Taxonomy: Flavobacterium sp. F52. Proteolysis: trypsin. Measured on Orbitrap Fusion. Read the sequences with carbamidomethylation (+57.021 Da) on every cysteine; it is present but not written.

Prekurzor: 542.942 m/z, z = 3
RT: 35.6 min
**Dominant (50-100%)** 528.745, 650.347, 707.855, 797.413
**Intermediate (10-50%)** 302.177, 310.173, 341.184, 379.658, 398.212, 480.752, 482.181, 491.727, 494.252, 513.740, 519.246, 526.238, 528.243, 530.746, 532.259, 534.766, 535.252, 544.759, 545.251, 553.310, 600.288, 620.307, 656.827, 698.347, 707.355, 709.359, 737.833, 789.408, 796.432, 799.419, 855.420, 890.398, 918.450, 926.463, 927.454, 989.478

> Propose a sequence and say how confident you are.
NVTLSWEFPKDYK [secure]

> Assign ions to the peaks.
y2: 310.17
y9++: 600.29
y5: 650.35
y10++: 656.83
y11-H2O++: 698.35
y11++: 707.36
y6: 797.41
y7: 926.46

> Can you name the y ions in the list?
y2, y5, y6, y7, y9, y10 and y11.